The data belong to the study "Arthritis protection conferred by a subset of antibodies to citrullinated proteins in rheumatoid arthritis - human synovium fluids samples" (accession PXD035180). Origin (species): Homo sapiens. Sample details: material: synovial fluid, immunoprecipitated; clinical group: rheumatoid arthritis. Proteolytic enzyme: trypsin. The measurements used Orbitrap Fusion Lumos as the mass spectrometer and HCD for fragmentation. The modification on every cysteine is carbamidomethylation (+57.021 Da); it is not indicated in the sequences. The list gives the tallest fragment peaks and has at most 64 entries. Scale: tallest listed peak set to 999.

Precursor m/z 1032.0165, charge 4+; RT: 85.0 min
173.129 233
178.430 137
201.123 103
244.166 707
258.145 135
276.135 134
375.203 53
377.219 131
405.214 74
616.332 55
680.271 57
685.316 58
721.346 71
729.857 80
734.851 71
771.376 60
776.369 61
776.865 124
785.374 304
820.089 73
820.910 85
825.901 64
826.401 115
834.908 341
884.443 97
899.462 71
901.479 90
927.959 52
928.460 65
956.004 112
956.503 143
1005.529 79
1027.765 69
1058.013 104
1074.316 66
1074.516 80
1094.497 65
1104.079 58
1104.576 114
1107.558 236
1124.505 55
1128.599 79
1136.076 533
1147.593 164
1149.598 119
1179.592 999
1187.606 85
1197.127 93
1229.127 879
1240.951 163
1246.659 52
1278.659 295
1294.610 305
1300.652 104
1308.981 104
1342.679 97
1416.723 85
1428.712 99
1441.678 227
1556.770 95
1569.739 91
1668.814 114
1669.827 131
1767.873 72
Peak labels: {"y(2)": 244.17, "y(5)": 616.33, "y(7)": 901.48, "y(9)": 1128.60, "y(11)": 1300.65, "y(12)": 1428.71, "y(13)": 1556.77, "y(15) 2+": 899.46, "y(16) 2+": 956.00, "y(17) 2+": 1005.53, "y(19) 2+": 1107.56, "y(20) 2+": 1136.08, "y(21) 2+": 1179.59, "y(22) 2+": 1229.13, "y(23) 2+": 1278.66, "y(24) 2+": 1342.68, "y(32) 3+": 1187.61, "y(33) 3+": 1240.95, "y(35) 3+": 1308.98, "b(2)": 201.12, "b(3)": 258.15, "b(4)": 405.21, "b(6)": 680.27, "b(10)": 1124.51, "b(12)": 1294.61, "b(13)": 1441.68, "b(13) 2+": 721.35, "b(14)": 1569.74, "b(14) 2+": 785.37, "b(15)": 1668.81, "b(15) 2+": 834.91, "b(16)": 1767.87, "b(16) 2+": 884.44, "b(17) 2+": 927.96, "y(20)-CH4SO 2+": 1104.08, "y(21)-CH4SO 2+": 1147.59, "y(22)-CH4SO 2+": 1197.13, "y(23)-CH4SO 2+": 1246.66, "b(14)-H2O 2+": 776.37, "b(14)-NH3 2+": 776.87, "b(15)-H2O 2+": 825.90, "b(15)-NH3 2+": 826.40, "a(2)": 173.13, "a(4)": 377.22, "parent-NH3 4+": 1027.77, "int(FQ)": 276.14, "int(FQV)": 375.20, "b(17) 2+ isotope": 928.46, "y(16) 2+ isotope": 956.50, "y(20)-CH4SO 2+ isotope": 1104.58, "b(15) isotope": 1669.83}
Candidate peptides:
1) SLGFCDTTNKGLFQVVSGGM(+15.99)VLQLQQGDQVWVEKDPK, 0.99
Mods: oxidation on M20
Calculated monoisotopic mass: 4124.0347 Da
Backbone bonds with an ion: 23 of 36
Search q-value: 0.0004
Observed mass: 4124.037 Da